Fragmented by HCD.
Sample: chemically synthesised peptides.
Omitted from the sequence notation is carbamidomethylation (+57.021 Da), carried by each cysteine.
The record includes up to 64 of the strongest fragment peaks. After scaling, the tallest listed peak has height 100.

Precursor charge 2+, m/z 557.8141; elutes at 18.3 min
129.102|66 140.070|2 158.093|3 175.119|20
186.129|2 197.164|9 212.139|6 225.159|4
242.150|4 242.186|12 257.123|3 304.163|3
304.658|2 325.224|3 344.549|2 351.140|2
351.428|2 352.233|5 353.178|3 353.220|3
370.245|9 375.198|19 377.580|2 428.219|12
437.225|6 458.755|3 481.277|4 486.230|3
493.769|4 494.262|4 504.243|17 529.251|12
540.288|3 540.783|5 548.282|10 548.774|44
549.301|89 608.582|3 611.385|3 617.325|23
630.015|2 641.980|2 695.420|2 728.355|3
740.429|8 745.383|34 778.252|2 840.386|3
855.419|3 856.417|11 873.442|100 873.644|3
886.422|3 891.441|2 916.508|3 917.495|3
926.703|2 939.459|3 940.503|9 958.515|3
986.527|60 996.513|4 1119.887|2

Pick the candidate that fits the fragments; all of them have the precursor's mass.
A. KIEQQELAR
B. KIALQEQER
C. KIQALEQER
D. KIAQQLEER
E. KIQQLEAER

E, KIQQLEAER. The b and y ions that match come to 7 for A, 8 for B, 10 for C, 8 for D and 15 for E.

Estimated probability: 99%
Assignments: {"y1-NH3": 158.093, "y1": 175.119, "b2-NH3": 225.159, "IQ internal": 242.150, "b2": 242.186, "QQ internal": 257.123, "y2": 304.163, "b3-H2O": 352.233, "b3-NH3": 353.220, "b3": 370.245, "y3": 375.198, "y7-H2O++": 428.219, "y7++": 437.225, "b4-NH3": 481.277, "y4-H2O": 486.230, "y8++": 493.769, "y4": 504.243, "prec-NH3++": 549.301, "b5": 611.385, "y5": 617.325, "y6-NH3": 728.355, "b6": 740.429, "y6": 745.383, "y7-NH3": 856.417, "y7": 873.442, "b8": 940.503, "y8": 986.527}